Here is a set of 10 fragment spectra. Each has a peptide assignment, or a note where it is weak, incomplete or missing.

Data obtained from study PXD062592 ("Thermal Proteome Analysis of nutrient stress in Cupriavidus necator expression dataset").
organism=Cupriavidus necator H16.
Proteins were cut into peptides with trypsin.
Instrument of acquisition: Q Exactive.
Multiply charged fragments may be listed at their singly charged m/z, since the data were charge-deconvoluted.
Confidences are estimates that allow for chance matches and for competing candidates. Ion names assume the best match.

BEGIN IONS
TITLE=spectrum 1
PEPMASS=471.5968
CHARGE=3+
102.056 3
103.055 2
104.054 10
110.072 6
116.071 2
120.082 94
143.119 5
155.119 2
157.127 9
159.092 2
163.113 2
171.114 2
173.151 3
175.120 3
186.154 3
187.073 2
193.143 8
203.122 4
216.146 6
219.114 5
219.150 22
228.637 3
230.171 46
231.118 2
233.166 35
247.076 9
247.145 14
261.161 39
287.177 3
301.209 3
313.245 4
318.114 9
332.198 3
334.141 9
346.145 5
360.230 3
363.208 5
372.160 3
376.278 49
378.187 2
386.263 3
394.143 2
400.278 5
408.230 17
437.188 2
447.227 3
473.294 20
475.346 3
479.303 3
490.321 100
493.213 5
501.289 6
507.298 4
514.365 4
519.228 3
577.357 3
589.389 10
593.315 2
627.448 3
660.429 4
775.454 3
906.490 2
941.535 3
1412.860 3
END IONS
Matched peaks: y1 376.278; y2 490.321; y3 589.389; y4 660.429; y5 775.454; y6 906.490; b2 261.161; b3 408.230; b4 507.298; y2-17 473.294; a2 233.166; a4 479.303; int(AV-28) 143.119; int(AV) 171.114; int(DA) 187.073; int(VM-28) 203.122; int(FV-28) 219.150; int(VM) 231.118; int(MD) 247.076; int(FV) 247.145; int(MDA) 318.114; int(VMD) 346.145; int(LFV) 360.230; int(FVM) 378.187; int(FVMD) 493.213; M immonium 104.054; F immonium 120.082; tag ion 230.171
Putative IDs:
  FLFVMDAVNK[+229.1629] (very strong)
Calculated monoisotopic mass: 1411.7736 Da; Cleavages seen: 8 of 9; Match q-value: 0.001

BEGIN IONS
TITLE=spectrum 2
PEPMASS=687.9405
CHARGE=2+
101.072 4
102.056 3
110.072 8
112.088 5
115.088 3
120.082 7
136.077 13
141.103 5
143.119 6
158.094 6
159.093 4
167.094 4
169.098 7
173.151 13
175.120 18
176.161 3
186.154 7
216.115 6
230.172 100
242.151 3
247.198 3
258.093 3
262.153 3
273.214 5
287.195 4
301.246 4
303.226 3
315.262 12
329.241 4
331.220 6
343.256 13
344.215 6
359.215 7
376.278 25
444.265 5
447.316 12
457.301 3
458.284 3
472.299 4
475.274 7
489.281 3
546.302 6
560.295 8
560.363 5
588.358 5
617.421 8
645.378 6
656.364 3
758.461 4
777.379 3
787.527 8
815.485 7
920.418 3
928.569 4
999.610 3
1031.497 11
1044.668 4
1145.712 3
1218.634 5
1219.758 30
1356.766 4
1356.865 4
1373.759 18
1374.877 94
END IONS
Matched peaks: y1 376.278; y2 447.316; y4 617.421; y6 787.527; y9 1044.668; b1 331.220; b3 475.274; b4 588.358; b5 645.378; b6 758.461; b7 815.485; b8 928.569; b9 999.610; a1 303.226; a4 560.363; parent 1374.877; tag ion 230.172
Putative IDs:
  [+229.1629]-TSGIGLGIAK[+229.1629] (very strong)
Calculated monoisotopic mass: 1373.8648 Da; Cleavages seen: 8 of 9; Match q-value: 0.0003

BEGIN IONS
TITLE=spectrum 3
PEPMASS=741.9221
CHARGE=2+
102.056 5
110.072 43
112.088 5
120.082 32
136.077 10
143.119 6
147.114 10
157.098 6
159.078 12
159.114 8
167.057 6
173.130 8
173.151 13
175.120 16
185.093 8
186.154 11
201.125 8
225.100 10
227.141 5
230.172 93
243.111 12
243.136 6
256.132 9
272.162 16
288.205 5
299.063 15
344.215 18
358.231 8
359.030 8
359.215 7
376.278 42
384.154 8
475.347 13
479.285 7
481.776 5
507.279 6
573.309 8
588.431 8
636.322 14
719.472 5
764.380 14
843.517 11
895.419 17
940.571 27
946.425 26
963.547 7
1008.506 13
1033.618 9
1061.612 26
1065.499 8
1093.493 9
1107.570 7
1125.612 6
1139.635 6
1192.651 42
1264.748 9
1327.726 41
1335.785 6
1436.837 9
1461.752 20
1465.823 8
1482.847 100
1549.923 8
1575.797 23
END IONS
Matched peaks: y1 376.278; y2 475.347; y3 588.431; y4 719.472; y7 1139.635; b1 344.215; b2 507.279; b3 636.322; b4 764.380; b5 895.419; b6 1008.506; b7 1107.570; a2 479.285; parent 1482.847; E immonium 102.056; Y immonium 136.077; tag ion 230.172
Putative IDs:
  [+229.1629]-NYEQMLVK[+229.1629] (very strong)
Calculated monoisotopic mass: 1481.8318 Da; Cleavages seen: 7 of 7; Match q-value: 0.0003

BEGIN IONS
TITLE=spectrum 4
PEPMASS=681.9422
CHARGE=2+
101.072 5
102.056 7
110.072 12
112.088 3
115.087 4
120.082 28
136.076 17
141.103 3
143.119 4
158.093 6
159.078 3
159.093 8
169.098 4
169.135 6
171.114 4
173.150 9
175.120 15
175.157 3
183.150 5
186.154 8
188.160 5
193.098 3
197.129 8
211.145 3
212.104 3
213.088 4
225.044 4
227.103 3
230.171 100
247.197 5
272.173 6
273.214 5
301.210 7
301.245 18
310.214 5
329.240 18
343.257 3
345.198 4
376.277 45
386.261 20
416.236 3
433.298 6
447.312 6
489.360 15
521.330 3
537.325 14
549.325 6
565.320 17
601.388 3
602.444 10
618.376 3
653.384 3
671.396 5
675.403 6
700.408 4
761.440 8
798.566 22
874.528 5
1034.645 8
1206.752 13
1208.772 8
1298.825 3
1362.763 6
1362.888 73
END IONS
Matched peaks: none
Putative IDs: none found

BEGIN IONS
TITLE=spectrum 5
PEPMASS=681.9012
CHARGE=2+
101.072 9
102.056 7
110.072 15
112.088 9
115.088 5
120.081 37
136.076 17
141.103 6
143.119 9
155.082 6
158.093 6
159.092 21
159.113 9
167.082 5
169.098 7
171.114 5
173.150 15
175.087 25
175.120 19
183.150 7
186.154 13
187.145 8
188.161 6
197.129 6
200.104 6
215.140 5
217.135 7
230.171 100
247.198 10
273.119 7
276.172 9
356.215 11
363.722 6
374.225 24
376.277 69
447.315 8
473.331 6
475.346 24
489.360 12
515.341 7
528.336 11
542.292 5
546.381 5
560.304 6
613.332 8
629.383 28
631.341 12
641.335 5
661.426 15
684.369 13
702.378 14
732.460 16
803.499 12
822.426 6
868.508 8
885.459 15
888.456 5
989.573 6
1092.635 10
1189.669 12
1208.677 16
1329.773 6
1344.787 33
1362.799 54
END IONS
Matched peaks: none
Putative IDs: not identified

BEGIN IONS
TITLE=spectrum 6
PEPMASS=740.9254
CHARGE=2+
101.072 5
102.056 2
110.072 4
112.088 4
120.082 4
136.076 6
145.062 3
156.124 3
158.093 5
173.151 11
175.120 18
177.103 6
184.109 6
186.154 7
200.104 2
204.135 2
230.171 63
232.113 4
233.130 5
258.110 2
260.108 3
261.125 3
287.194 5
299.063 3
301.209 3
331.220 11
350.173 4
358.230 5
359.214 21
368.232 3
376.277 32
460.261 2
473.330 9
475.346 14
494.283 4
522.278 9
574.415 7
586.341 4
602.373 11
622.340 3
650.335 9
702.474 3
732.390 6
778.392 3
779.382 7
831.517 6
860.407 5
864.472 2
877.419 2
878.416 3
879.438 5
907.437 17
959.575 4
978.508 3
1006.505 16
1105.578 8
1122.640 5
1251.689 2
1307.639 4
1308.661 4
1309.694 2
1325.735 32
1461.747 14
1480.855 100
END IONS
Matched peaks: y1 376.277; y2 475.346; y3 574.415; y4 702.474; y5 831.517; y6 959.575; y7 1122.640; b1 359.214; b2 522.278; b3 650.335; b4 779.382; b5 907.437; b6 1006.505; b7 1105.578; a1 331.220; a2 494.283; a3 622.340; a6 978.508; parent 1480.855; Q immonium 101.072; E immonium 102.056; Y immonium 136.076; tag ion 230.171
Putative IDs:
  [+229.1629]-EYQQ[+0.9840]QVVK[+229.1629] (very strong)
Calculated monoisotopic mass: 1479.8339 Da; Cleavages seen: 7 of 7; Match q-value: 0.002

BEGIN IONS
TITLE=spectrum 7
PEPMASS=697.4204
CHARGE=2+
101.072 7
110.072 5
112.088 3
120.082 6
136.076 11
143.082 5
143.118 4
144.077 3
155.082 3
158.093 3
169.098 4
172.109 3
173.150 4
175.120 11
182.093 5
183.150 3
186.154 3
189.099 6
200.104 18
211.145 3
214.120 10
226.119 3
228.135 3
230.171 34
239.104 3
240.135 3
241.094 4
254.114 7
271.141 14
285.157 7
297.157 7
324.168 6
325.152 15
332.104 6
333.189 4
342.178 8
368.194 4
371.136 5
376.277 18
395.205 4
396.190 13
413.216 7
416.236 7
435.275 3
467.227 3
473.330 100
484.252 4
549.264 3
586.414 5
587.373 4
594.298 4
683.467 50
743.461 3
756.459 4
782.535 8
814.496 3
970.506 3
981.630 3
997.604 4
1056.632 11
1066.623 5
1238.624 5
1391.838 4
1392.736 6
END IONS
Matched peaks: y1 376.277; y2 473.330; y3 586.414; y4 683.467; y5 782.535; y7 981.630; b2 200.104; b3 271.141; b4 342.178; b5 413.216; b6 484.252; b2-18 182.093; b3-17 254.114; b4-18 324.168; b4-17 325.152; b5-18 395.205; b5-17 396.190; b6-17 467.227; b7-18 594.298; a1 101.072; a2 172.109; int(AA) 143.082; int(PL-28) 183.150; int(PL) 211.145; int(AAA) 214.120; int(QV) 228.135; int(AAAA) 285.157; tag ion 230.171
Putative IDs:
  QAAAAAQVPLPK[+229.1629] (very strong)
Calculated monoisotopic mass: 1392.8292 Da; Cleavages seen: 10 of 11; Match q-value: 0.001

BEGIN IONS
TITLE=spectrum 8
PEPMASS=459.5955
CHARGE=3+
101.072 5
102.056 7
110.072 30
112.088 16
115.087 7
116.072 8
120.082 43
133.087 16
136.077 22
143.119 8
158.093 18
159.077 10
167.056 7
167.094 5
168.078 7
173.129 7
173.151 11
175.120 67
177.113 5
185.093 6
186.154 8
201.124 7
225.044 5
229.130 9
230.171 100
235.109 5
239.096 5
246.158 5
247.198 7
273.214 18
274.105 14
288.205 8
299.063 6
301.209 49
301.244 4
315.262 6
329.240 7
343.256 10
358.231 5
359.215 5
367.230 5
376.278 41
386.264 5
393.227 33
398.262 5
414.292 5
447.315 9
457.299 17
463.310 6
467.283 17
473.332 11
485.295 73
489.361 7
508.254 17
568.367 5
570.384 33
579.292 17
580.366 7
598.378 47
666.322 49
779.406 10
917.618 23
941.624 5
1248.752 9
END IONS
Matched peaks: y1 175.120; y2 246.158; y3 393.227; y4 508.254; y5 579.292; y6 666.322; y7 779.406; b1 301.209; b2 398.262; b3 485.295; b4 598.378; y1-17 158.093; y2-17 229.130; b3-18 467.283; b4-18 580.366; a1 273.214; a3 457.299; a4 570.384; int(SA) 159.077; int(SI-28) 173.129; int(PS) 185.093; int(SI) 201.124; int(SAD) 274.105; R-17 immonium 112.088; F immonium 120.082; tag ion 230.171
Putative IDs:
  [+229.1629]-APSILSADFAR (very strong)
Calculated monoisotopic mass: 1375.7663 Da; Cleavages seen: 10 of 10; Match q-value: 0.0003

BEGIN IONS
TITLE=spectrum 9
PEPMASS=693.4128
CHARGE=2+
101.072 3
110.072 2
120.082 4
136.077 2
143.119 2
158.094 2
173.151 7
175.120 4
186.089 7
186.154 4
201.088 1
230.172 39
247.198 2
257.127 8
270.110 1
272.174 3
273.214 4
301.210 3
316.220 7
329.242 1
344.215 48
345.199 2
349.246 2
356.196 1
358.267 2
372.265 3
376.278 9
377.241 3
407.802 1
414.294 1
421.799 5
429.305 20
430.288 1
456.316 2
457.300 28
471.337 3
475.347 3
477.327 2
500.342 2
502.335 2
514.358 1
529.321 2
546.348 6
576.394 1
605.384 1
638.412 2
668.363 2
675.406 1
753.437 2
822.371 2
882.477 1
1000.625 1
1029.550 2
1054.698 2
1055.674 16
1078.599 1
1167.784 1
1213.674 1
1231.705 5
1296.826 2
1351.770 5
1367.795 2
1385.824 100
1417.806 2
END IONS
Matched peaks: y1 376.278; y2 477.327; y3 605.384; b1 377.241; b3 668.363; y1-18 358.267; a1 349.246; parent 1385.824; Q immonium 101.072; F immonium 120.082; Y immonium 136.077; tag ion 230.172
Putative IDs:
  [+229.1629]-FYQIQTK[+229.1629] (weak)

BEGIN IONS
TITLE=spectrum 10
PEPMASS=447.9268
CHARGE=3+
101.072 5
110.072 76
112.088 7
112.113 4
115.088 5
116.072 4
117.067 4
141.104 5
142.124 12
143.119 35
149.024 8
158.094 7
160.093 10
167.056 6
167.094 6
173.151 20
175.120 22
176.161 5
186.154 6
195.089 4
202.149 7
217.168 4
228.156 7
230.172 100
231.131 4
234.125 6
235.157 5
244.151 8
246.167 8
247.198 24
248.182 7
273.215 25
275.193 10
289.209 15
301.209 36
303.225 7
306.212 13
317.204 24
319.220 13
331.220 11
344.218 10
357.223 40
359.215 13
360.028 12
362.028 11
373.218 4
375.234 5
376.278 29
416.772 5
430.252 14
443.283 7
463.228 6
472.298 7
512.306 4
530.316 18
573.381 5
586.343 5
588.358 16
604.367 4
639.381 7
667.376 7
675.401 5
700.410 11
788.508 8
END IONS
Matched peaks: y1 376.278; y3 604.367; y4 675.401; b1 344.218; b2 443.283; b3 530.316; b4 667.376; b3-18 512.306; a4 639.381; H immonium 110.072; tag ion 230.172
Putative IDs:
  [+229.1629]-NVSHANNK[+229.1629] (strong)
Calculated monoisotopic mass: 1340.7566 Da; Cleavages seen: 6 of 7; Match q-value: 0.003